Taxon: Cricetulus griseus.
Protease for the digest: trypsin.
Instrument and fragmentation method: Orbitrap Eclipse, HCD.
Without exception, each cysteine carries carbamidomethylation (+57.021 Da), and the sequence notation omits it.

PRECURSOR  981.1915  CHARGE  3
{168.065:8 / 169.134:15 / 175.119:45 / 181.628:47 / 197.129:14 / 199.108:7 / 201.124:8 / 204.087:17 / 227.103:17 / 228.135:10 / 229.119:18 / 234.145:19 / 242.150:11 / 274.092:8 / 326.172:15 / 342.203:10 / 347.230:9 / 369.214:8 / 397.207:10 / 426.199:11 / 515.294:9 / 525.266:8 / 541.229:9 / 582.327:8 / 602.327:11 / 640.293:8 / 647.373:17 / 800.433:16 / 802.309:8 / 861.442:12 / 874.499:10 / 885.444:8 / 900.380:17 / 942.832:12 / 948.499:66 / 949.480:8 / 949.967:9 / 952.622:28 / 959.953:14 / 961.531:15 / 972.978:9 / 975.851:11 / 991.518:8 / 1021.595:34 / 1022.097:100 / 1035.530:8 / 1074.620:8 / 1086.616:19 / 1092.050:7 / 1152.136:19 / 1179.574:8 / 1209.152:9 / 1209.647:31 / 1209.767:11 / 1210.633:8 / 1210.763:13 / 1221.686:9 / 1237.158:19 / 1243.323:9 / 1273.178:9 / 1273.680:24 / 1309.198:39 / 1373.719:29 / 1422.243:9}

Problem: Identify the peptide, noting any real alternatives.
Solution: VPEAQDMEPPRPIFLFLSNLGGSVISK, 99%

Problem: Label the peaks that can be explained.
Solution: 169.134 (a2), 197.129 (b2), 228.135 (internal-LGG), 234.145 (y2), 326.172 (b3), 347.230 (y3), 369.214 (a4), 397.207 (b4), 426.199 (internal-PEAQ), 525.266 (b5), 541.229 (internal-PEAQD), 640.293 (b6), 647.373 (y7), 874.499 (y9), 900.380 (b8), 961.531 (y10), 1021.595 (y19 2+), 1074.620 (y11), 1209.152 (y22 2+), 1221.686 (y12), 1273.178 (y23 2+), 1273.680 (y23 2+ M+1)

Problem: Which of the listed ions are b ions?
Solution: b2, b3, b4, b5, b6 and b8.

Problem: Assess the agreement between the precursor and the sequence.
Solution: Theoretical m/z 981.1879; mass error +3.7 ppm.